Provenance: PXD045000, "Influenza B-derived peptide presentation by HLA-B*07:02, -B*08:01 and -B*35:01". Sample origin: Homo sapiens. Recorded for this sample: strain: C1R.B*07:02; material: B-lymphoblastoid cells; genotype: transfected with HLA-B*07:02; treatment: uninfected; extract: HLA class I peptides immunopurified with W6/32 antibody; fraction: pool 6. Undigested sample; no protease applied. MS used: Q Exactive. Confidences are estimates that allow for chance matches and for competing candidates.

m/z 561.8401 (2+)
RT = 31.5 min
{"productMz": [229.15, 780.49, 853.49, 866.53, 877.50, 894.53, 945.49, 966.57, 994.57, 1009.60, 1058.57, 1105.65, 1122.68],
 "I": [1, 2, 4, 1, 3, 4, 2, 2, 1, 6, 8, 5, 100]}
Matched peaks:
229.15,y2
780.49,b7
853.49,y8
866.53,a8
877.50,b8-NH3
894.53,b8
966.57,y9
1122.68,precursor
Interpretation: RIPLSGRNPL
P(correct): 0.90
Formula: C49H87N17O13
Calculated monoisotopic mass: 1121.6669 Da
Intensity explained: 84%
Bonds covered: 4 of 9
Protein's organism: Homo sapiens
Measured neutral mass: 1121.666 Da